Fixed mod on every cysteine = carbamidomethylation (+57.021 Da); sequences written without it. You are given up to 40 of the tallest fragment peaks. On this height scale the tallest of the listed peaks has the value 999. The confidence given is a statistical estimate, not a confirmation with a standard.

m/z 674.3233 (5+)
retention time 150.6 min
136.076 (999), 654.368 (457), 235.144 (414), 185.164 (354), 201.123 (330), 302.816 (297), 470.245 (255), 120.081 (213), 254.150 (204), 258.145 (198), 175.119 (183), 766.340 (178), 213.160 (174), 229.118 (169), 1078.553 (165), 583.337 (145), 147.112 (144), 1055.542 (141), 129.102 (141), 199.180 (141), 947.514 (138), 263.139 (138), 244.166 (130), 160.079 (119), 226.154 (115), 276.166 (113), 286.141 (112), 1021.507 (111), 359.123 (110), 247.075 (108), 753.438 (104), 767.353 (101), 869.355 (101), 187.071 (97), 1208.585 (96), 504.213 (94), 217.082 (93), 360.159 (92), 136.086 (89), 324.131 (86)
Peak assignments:
136.076,imm Y
175.119,y1
185.164,int(VL-28)
187.071,int(EG)
201.123,int(DI-28)
213.160,int(VL)
217.082,int(TD)
229.118,int(DI)
235.144,a2
247.075,int(MD)
258.145,int(SGL)
263.139,b2
276.166,y2
286.141,int(VEG)
324.131,int(GHE)
360.159,int(LMD)
470.245,y4
583.337,y5
654.368,y6
753.438,y7
766.340,b7
947.514,y9
1078.553,y10
Ranked matches:
- VYSGLMDIMTDNEVEGVLGHEMGHVALGHTR (0.90)
Modified residues: none
Calculated monoisotopic mass: 3366.5795 Da
Mass error: +0.2 ppm
Explained intensity: 69%
Protein: Peptidase (PMI3613, B4EX12)
Residues: 111-141
Precursor neutral mass: 3366.580 Da
Order not shown by the fragments: V1-Y2, S3-D7, I8-E21, G23-H24, G28-H29

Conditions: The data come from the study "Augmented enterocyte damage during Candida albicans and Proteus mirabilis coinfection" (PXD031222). Organisms in this study: Candida albicans and Proteus mirabilis HI4320. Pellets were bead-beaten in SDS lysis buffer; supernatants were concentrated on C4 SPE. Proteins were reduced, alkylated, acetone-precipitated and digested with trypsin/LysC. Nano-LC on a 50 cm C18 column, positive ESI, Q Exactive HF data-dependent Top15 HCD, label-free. Experimental condition: strain: HI4320; medium: KBM cell culture medium; treatment: none (unconditioned medium); time: 5 h. Proteins were digested with trypsin. Instrument of acquisition: Q Exactive HF.